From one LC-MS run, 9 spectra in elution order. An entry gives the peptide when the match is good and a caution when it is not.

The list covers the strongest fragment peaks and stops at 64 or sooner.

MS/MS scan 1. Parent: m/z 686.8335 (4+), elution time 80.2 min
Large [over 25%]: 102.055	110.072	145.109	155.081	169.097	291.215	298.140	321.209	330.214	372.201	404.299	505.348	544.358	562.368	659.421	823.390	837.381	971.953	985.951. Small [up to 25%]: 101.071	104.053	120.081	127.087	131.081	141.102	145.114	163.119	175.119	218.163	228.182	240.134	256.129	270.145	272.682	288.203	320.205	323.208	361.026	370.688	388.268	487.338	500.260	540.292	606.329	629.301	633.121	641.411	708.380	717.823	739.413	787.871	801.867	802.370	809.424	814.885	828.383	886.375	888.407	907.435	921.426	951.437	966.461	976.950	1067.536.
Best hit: (itraq4)-TGS(ph)QEGTSM(ox)EGSRPAAPAEPGTLK(itraq4) isolated at M+1 [toss-up, 45%]; else (itraq4)-TGS(ph)QEGTSMEGSRPAAP(ox)AEPGTLK(itraq4) isolated at M+1 [long shot, 35%]; else (itraq4)-T(ph)GSQEGTSM(ox)EGSRPAAPAEPGTLK(itraq4) isolated at M+1 [long shot, 10%]
Source protein: Protein HID1 (Hid1, Q8R1F6)
Position in protein: 591-614
Fragment matches for the leading candidate: imm Q = 101.071 | imm E = 102.055 | imm M = 104.053 | internal-PG-CO = 127.087 | internal-PA-CO = 141.102 | cleaved tag = 145.109 | internal-PG = 155.081 | internal-PA = 169.097 | a1+ = 218.163 | internal-PAA = 240.134 | internal-PGT = 256.129 | y4-H2O++ = 272.682 | y1+ = 291.215 | internal-PAE = 298.140 | y5-H2O++ = 321.209 | y5++ = 330.214 | b3-H3PO4+ = 372.201 | y2+ = 404.299 | y3-H2O+ = 487.338 | b4-H3PO4+ = 500.260 | y3+ = 505.348 | y4-H2O+ = 544.358 | y4+ = 562.368 | b5-H3PO4+ = 629.301 | y5-H2O+ = 641.411 | y5+ = 659.421 | y14-H2O++ = 739.413

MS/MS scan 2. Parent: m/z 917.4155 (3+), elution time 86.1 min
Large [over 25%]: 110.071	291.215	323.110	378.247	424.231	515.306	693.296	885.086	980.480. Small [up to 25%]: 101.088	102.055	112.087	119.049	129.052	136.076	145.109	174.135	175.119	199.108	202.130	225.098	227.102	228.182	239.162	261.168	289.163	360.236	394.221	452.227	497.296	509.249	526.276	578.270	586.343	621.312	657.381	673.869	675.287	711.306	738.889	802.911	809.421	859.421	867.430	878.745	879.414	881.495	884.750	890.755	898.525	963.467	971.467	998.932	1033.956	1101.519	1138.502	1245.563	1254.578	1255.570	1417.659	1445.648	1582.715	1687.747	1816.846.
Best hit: (itraq4)-GSYGS(ph)DPEEEEYRQQLAAHSK(itraq4) isolated at M+1 [likely, 80%]; else (itraq4)-GSYGSDPEEEEY(ph)RQQLAAHSK(itraq4) isolated at M+1 [long shot, 20%]
Source protein: Tight junction protein 2 (Tjp2, Q9Z0U1)
Position in protein: 1132-1152
Fragment matches for the leading candidate: imm E = 102.055 | imm H = 110.071 | imm R-NH3 = 112.087 | imm Y = 136.076 | cleaved tag = 145.109 | a1+ = 174.135 | internal-PE-CO = 199.108 | b1+ = 202.130 | internal-HS = 225.098 | internal-PE = 227.102 | a2+ = 261.168 | b2+ = 289.163 | y1+ = 291.215 | y2-H2O+ = 360.236 | y2+ = 378.247 | a3+ = 424.231 | b3+ = 452.227 | y3-H2O+ = 497.296 | b4+ = 509.249 | y3+ = 515.306 | b5-H3PO4+ = 578.270 | y4+ = 586.343 | y5+ = 657.381 | b6-H3PO4+ = 693.296 | y7-NH3+ = 881.495 | y7+ = 898.525 | y15-NH3++ = 971.467

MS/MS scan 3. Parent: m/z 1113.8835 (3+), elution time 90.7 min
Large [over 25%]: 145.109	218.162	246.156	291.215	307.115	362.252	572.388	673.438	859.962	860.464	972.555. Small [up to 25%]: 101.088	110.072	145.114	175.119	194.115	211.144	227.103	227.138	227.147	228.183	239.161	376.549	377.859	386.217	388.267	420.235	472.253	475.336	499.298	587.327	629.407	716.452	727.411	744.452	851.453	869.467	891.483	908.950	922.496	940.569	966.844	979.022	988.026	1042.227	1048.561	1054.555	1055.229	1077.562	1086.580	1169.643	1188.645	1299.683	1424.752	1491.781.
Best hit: (itraq4)-TPEK(itraq4)LDNTPAS(ph)PPRS(ph)PTEPSDTPIAK(itraq4) isolated at M+1 [toss-up, 55%]; else (itraq4)-TPEK(itraq4)LDNT(ph)PASPPRS(ph)PTEPSDTPIAK(itraq4) isolated at M+1 [long shot, 25%]
Fragment matches for the leading candidate: cleaved tag = 145.109 | internal-PI = 211.144 | a1+ = 218.162 | internal-PE = 227.103 | b1+ = 246.156 | y1+ = 291.215 | y2+ = 362.252 | y6-NH3++ = 386.217 | b3+ = 472.253 | y3+ = 475.336 | internal-PEK(itraq4) = 499.298 | y4+ = 572.388 | y5+ = 673.438 | a4+ = 716.452 | internal-PEK(itraq4)LD = 727.411 | b4+ = 744.452 | y15-H3PO4++ = 859.962 | y15-H3PO4++ isotope = 860.464 | y15++ = 908.950 | b6+ = 972.555 | b8-H2O+ = 1169.643 | y11+ = 1299.683 | b11-H3PO4+ = 1424.752

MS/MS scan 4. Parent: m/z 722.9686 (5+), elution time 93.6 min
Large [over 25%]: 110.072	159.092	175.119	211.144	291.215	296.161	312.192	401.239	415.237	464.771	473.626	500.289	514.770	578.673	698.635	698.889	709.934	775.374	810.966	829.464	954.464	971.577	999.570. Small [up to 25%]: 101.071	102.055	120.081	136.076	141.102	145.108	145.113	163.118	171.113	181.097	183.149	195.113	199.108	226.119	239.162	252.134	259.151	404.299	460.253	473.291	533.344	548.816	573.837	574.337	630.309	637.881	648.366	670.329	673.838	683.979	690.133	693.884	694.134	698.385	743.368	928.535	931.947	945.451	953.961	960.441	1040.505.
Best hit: (itraq4)-LRGTQEVAPPTPLTPTSHTANTS(ph)PRPVSGMER isolated at M+1 [toss-up, 60%]; else (itraq4)-LRGTQEVAPPT(ph)PLTPTSHTANTSPRPVSGMER isolated at M+1 [long shot, 10%]; else (itraq4)-LRGTQEVAPPTPLT(ph)PTSHTANTSPRPVSGMER isolated at M+1 [long shot, 5%]; else (itraq4)-LRGTQEVAPPTPLTPTS(ph)HTANTSPRPVSGMER isolated at M+1 [long shot, 5%]
Fragment matches for the leading candidate: imm Q = 101.071 | imm E = 102.055 | imm H = 110.072 | cleaved tag = 145.108 | y1+ = 175.119 | internal-PPT = 296.161 | internal-TPL = 312.192 | b6++ = 415.237 | b7++ = 464.771 | b8++ = 500.289 | y9++ = 514.770 | b9++ = 548.816 | y7+ = 775.374 | b6+ = 829.464 | b7+ = 928.535 | y18-H3PO4++ = 953.961 | y18-H3PO4++ isotope = 954.464 | a8+ = 971.577 | b8+ = 999.570

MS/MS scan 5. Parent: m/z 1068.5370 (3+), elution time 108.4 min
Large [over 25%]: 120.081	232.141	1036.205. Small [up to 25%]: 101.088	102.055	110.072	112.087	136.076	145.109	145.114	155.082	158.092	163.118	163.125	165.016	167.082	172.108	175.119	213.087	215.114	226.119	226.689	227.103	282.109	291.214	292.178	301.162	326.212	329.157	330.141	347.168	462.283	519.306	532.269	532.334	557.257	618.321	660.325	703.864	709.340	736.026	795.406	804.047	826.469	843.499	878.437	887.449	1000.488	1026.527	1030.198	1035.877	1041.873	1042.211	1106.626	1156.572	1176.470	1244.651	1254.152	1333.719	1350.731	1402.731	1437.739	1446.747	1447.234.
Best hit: (itraq4)-FLGGPARPPSPEPS(ph)PSPGPPRPADSLAN(deam)GR [very likely, 90%]
Theoretical neutral mass: 3202.5683 Da
Source protein: Beta-1 adrenergic receptor (Adrb1, P34971)
Position in protein: 265-294
Fragment matches: imm E = 102.055 | imm R-NH3 = 112.087 | imm F = 120.081 | cleaved tag = 145.109 | internal-GP = 155.082 | y1-NH3+ = 158.092 | y1+ = 175.119 | y2-NH3+ = 215.114 | internal-GPA = 226.119 | internal-PE = 227.103 | y2+ = 232.141 | b1+ = 292.178 | y3-H2O+ = 329.157 | y3-NH3+ = 330.141 | y3+ = 347.168 | b3+ = 462.283 | b4+ = 519.306 | y6+ = 618.321 | y16++ = 795.406 | b7-NH3+ = 826.469 | b7+ = 843.499 | y18-H3PO4++ = 878.437 | precursor-H3PO4+++ = 1035.877 | precursor-H3PO4+++ isotope = 1036.205 | b10-H2O+ = 1106.626 | b24-H3PO4++ = 1244.651 | b12+ = 1350.731 | b28-H3PO4++ = 1437.739

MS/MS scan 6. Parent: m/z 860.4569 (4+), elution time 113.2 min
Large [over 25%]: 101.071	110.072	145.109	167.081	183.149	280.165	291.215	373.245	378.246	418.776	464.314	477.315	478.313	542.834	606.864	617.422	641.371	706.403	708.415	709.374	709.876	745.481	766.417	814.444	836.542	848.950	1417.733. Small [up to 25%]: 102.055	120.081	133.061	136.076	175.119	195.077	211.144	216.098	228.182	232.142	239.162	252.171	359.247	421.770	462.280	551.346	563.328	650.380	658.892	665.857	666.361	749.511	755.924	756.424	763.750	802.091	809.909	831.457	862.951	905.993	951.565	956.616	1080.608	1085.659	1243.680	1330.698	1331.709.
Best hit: (itraq4)-ISK(itraq4)QLPQLTS(ph)LELQYVS(ph)PK(itraq4)LLMC(cam)R isolated at M+1 [long shot, 5%]; else (itraq4)-ISK(itraq4)QLPQLT(ph)SLELQYVS(ph)PK(itraq4)LLMC(cam)R isolated at M+1 [long shot, 5%]; else (itraq4)-ISK(itraq4)QLPQLTSLELQY(ph)VS(ph)PK(itraq4)LLMC(cam)R isolated at M+1 [long shot, 5%]; else (itraq4)-ISK(itraq4)QLPQLTS(ph)LELQY(ph)VSPK(itraq4)LLMC(cam)R isolated at M+1 [long shot, 5%]
Fragment matches for the leading candidate: imm Q = 101.071 | imm E = 102.055 | imm Y = 136.076 | cleaved tag = 145.109 | y1+ = 175.119 | b4++ = 373.245 | b6++ = 478.313 | b3+ = 617.422 | b4+ = 745.481 | y11++ = 809.909

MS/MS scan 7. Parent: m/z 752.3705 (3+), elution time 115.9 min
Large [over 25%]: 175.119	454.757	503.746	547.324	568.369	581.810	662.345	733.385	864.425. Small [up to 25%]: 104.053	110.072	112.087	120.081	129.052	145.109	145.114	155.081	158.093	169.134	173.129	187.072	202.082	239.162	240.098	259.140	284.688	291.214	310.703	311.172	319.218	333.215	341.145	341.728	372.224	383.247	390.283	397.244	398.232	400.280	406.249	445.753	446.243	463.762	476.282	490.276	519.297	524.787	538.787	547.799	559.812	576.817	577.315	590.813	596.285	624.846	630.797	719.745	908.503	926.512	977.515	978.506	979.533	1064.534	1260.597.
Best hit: (itraq4)-VRVSPQDANS(ph)LMAN(deam)GTLTR [toss-up, 40%]; else (itraq4)-VRVS(ph)PQDANSLMANGTLTR isolated at M+1 [long shot, 25%]
Fragment matches for the leading candidate: imm M = 104.053 | imm R-NH3 = 112.087 | cleaved tag = 145.109 | y1-NH3+ = 158.093 | y1+ = 175.119 | internal-DA = 187.072 | y2-NH3+ = 259.140 | b4-H2O++ = 284.688 | b5-H2O++ = 333.215 | internal-PQD = 341.145 | y3-NH3+ = 372.224 | b2-NH3+ = 383.247 | b6-H2O++ = 397.244 | b2+ = 400.280 | b6++ = 406.249 | b7-H2O++ = 454.757 | b7++ = 463.762 | b8-H2O++ = 490.276 | y5+ = 547.324 | b4-H2O+ = 568.369 | b10-H3PO4++ = 590.813 | b10-H2O++ = 630.797 | y6+ = 662.345 | y7+ = 733.385 | y8+ = 864.425 | b7-H2O+ = 908.503 | b7+ = 926.512 | y9+ = 977.515 | b8-H2O+ = 979.533 | b10-H2O+ = 1260.597

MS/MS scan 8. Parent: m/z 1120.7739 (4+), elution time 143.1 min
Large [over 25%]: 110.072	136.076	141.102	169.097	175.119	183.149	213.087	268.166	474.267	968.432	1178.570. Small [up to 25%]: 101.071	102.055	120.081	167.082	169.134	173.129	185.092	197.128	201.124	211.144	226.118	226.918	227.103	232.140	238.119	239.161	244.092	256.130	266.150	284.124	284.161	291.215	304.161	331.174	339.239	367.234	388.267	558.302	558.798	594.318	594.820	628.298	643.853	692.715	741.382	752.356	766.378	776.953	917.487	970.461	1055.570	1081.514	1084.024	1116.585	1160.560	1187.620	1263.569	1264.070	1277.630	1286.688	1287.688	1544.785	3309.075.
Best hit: (itraq4)-ADGK(itraq4)QEQAAVEDS(ph)GPGEINEDDPDVPAVVPLSEYDAVER isolated at M+1 [likely, 80%]; else (itraq4)-ADGK(itraq4)QEQAAVEDS(ph)GPGEIN(deam)EDDPDVPAVVPLSEYDAVER [long shot, 5%]
Source protein: A-kinase anchor protein 12 (Akap12, Q9WTQ5)
Position in protein: 799-837
Fragment matches for the leading candidate: imm Q = 101.071 | imm E = 102.055 | imm Y = 136.076 | y1+ = 175.119 | internal-VPA = 268.166 | internal-PGE = 284.124 | y2+ = 304.161 | b2+ = 331.174 | internal-VPAV = 367.234 | y4+ = 474.267 | b8++ = 558.798 | b9++ = 594.318 | b9++ isotope = 594.820 | b10++ = 643.853 | y6+ = 752.356 | b6+ = 917.487 | y8+ = 968.432 | b17-H3PO4++ = 970.461 | y9+ = 1081.514 | b19-H3PO4++ = 1084.024 | b8+ = 1116.585 | y10-H2O+ = 1160.560 | y10+ = 1178.570 | b9+ = 1187.620 | b22-H3PO4++ = 1263.569 | b22-H3PO4++ isotope = 1264.070 | y11+ = 1277.630 | b10+ = 1286.688 | b10+ isotope = 1287.688 | y14+ = 1544.785

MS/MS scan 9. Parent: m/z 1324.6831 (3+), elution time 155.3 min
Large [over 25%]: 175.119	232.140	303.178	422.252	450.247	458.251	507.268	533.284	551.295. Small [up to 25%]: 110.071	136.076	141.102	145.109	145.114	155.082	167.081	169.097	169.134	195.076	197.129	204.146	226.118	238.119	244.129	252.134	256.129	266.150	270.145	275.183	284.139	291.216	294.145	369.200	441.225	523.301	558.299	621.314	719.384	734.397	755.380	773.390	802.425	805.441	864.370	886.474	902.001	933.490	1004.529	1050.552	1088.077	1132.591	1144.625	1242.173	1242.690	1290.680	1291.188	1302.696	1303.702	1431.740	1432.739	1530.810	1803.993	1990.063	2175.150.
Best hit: (itraq4)-SAFTPAT(ph)ATGSSPSPVLGQGEK(itraq4)VEGLQAQALYPWR isolated at M+2 [likely, 80%]; else (itraq4)-SAFTPATAT(ph)GSSPSPVLGQGEK(itraq4)VEGLQAQALYPWR isolated at M+2 [long shot, 10%]
Source protein: Intersectin-1 (Itsn1, Q9Z0R4)
Position in protein: 884-918
Fragment matches for the leading candidate: imm Y = 136.076 | internal-PA-CO = 141.102 | cleaved tag = 145.109 | internal-PA = 169.097 | internal-PV-CO = 169.134 | y1+ = 175.119 | internal-PV = 197.129 | a1+ = 204.146 | b1+ = 232.140 | internal-TPA-H2O = 252.134 | internal-TPA = 270.145 | a2+ = 275.183 | internal-PW = 284.139 | b2+ = 303.178 | a3+ = 422.252 | y3-NH3+ = 441.225 | b3+ = 450.247 | y3+ = 458.251 | a4+ = 523.301 | b4-H2O+ = 533.284 | b4+ = 551.295 | y4+ = 621.314 | b6+ = 719.384 | y5+ = 734.397 | b7-H3PO4+ = 802.425 | y6+ = 805.441 | y14++ = 902.001 | y7+ = 933.490 | y8+ = 1004.529 | y17-NH3++ = 1050.552 | y9+ = 1132.591 | y21++ = 1242.173 | y11+ = 1302.696 | y11+ isotope = 1303.702 | y12+ = 1431.740 | y12+ isotope = 1432.739 | y13+ = 1530.810

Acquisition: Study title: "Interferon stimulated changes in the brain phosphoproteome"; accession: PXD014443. The sample derives from Mus musculus. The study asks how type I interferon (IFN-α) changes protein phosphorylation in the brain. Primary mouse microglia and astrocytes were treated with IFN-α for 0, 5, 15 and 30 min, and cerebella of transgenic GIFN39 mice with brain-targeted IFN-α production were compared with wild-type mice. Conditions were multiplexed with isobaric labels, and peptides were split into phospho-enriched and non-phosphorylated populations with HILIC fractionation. Proteins were subjected to digestion with trypsin. Instrument for these spectra: Q Exactive.